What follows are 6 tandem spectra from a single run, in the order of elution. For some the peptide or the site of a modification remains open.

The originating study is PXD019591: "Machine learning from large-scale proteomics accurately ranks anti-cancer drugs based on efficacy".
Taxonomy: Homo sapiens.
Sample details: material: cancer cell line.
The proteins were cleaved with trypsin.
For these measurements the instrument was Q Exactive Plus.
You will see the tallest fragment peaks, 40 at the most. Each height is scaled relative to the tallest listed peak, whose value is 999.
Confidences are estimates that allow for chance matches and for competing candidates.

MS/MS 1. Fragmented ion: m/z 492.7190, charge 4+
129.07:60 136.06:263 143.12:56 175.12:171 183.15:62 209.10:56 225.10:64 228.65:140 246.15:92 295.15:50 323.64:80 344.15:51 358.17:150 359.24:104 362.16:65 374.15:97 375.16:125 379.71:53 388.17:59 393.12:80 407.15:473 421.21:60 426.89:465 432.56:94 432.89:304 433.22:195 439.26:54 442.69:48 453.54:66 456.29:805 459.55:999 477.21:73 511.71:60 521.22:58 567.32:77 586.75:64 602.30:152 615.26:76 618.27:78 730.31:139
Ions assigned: {"175.12": "y(1) +R", "246.15": "y(2) +A", "359.24": "y(3) +L", "456.29": "y(4) +P", "228.65": "y(4)^2+", "225.10": "b(2) +SH", "362.16": "b(3) +H", "439.26": "y(4)-NH3", "567.32": "y(5)-NH3", "344.15": "b(3)-H2O", "730.31": "b(7)-H3PO4", "442.69": "b(9)-H3PO4^2+", "586.75": "b(13)-H3PO4^2+", "615.26": "b(14)-H3PO4^2+"}
Peptide candidates:
  SHHAPMS[Phospho]PGSSGGGGQPLAR: high
Mods: phosphorylation on S7
Calculated mass: 1966.8469 Da
Precursor mass error: -0.0 ppm
Protein match: AT-rich interactive domain-containing protein 1A (ARID1A, O14497)
Protein's organism: Homo sapiens

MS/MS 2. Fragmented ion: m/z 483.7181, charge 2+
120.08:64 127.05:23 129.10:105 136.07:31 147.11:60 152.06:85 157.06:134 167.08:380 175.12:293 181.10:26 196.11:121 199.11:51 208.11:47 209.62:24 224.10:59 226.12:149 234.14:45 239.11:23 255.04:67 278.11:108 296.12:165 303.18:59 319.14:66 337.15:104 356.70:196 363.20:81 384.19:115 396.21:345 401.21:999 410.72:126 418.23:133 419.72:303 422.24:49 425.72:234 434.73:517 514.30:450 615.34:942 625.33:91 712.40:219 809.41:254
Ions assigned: {"175.12": "y(1) +R", "401.21": "y(3) +PE", "514.30": "y(4) +L", "615.34": "y(5) +T", "712.40": "y(6) +P", "356.70": "y(6)^2+", "255.04": "b(2) +SS[Phospho]", "384.19": "y(3)-NH3", "157.06": "b(2)-H3PO4", "434.73": "parent-H3PO4^2+", "181.10": "int. PT-H2O", "199.11": "int. PT"}
Peptide candidates:
  SS[Phospho]PTLPER: moderate
  S[Phospho]SPTLPER: very low
Same sequence; the site is what is uncertain.
Protein match: Iroquois-class homeodomain protein IRX-1 (IRX1, P78414)
Protein's organism: Homo sapiens

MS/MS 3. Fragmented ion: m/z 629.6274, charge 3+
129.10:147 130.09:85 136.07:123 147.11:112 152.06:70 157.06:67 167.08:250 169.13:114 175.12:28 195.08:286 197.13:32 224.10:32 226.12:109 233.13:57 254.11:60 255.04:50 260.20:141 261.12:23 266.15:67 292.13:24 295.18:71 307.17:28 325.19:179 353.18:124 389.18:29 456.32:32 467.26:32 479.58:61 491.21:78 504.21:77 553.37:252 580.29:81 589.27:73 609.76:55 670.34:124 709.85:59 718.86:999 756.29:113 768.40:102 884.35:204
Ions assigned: {"147.11": "y(1) +K", "260.20": "y(2) +L", "456.32": "y(4) +PV", "553.37": "y(5) +P", "467.26": "y(8)^2+ +HDQ", "670.34": "y(11)^2+ +YQD", "718.86": "y(12)^2+ +P", "768.40": "y(13)^2+ +V", "255.04": "b(2) +SS[Phospho]", "129.10": "y(1)-H2O", "130.09": "y(1)-NH3", "580.29": "y(10)-NH3^2+", "709.85": "y(12)-H2O^2+", "157.06": "b(2)-H3PO4", "254.11": "b(3)-H3PO4", "353.18": "b(4)-H3PO4", "756.29": "b(13)-NH3^2+", "169.13": "int. PV-CO", "197.13": "int. PV", "226.12": "int. QP", "233.13": "int. PY-CO", "261.12": "int. PY", "292.13": "int. YQ", "389.18": "int. PYQ", "504.21": "int. PYQD"}
Peptide candidates:
  SS[Phospho]PVPYQDHDQPPVLK: high
  S[Phospho]SPVPYQDHDQPPVLK: very low
Same sequence; the site is what is uncertain.
Mods: phosphorylation on S2
Calculated mass: 1885.8611 Da
Precursor mass error: -0.4 ppm
Protein match: Histone-lysine N-methyltransferase, H3 lysine-79 specific (DOT1L, Q8TEK3)
Protein's organism: Homo sapiens

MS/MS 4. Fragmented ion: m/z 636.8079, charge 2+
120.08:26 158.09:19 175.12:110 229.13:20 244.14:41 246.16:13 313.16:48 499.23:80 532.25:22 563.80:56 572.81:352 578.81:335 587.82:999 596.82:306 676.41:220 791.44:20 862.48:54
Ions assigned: {"175.12": "y(1) +R", "246.16": "y(2) +A", "676.41": "y(6)", "791.44": "y(7) +D", "862.48": "y(8) +A", "244.14": "b(2) +RS", "158.09": "y(1)-NH3", "229.13": "y(2)-NH3", "313.16": "b(3)-H3PO4", "499.23": "b(5)-H3PO4", "587.82": "parent-H3PO4^2+", "120.08": "imm. F"}
Peptide candidates:
  RSS[Phospho]ADFGLLAR: high
  RS[Phospho]SADFGLLAR: very low
Same sequence; the site is what is uncertain.
Mods: phosphorylation on S3
Calculated mass: 1271.6024 Da
Precursor mass error: -0.9 ppm
Protein match: Exocyst complex component 3-like protein 2 (EXOC3L2, Q2M3D2)
Protein's organism: Homo sapiens

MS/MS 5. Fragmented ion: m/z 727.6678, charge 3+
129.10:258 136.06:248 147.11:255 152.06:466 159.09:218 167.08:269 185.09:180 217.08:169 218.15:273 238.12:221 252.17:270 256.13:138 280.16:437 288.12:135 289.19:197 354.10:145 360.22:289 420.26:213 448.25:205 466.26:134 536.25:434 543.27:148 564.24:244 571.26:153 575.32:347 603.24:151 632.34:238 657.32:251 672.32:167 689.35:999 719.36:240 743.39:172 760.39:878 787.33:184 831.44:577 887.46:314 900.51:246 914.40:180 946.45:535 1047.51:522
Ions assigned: {"147.11": "y(1) +K", "218.15": "y(2) +A", "289.19": "y(3) +A", "360.22": "y(4) +A", "575.32": "y(6) +SQ", "689.35": "y(7) +N", "760.39": "y(8) +A", "831.44": "y(9) +A", "946.45": "y(10) +D", "1047.51": "y(11) +T", "354.10": "b(3) +VSS[Phospho]", "564.24": "b(5) +PL", "129.10": "y(1)-H2O", "256.13": "b(3)-H3PO4", "466.26": "b(5)-H3PO4", "914.40": "b(9)-H2O", "536.25": "a(5)", "167.08": "int. PS-H2O", "185.09": "int. PS", "217.08": "int. TD", "288.12": "int. TDA", "603.24": "int. PSAMTD"}
Peptide candidates:
  VSS[Phospho]PLPSPSAMTDAANSQAAAK: moderate
  VS[Phospho]SPLPSPSAMTDAANSQAAAK: very low
Same sequence; the site is what is uncertain.
Protein match: Transcriptional repressor p66-beta (GATAD2B, Q8WXI9)
Protein's organism: Homo sapiens

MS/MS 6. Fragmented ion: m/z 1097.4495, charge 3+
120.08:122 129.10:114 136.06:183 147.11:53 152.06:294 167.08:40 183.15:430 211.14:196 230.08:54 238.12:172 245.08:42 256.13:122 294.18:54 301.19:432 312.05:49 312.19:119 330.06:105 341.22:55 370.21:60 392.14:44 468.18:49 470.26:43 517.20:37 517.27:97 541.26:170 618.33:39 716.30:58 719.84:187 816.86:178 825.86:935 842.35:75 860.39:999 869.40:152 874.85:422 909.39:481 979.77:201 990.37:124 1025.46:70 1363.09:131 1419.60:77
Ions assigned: {"147.11": "y(1) +K", "301.19": "y(3) +PG", "468.18": "y(4) +S[Phospho]", "716.30": "y(6) +TF", "256.13": "b(3) +ASP", "470.26": "b(5) +IT", "129.10": "y(1)-H2O", "370.21": "y(4)-H3PO4", "517.27": "y(5)-H3PO4", "1025.46": "y(9)-H3PO4", "719.84": "y(13)-H3PO4^2+", "238.12": "b(3)-H2O", "1363.09": "b(25)-H3PO4^2+", "294.18": "int. PIT-H2O", "312.19": "int. PIT", "392.14": "int. DEF", "541.26": "int. PITND", "120.08": "imm. F"}
Peptide candidates:
  ASPITNDGEDEFVPS[Phospho]DGLDKDEYTFS[Phospho]PGK: moderate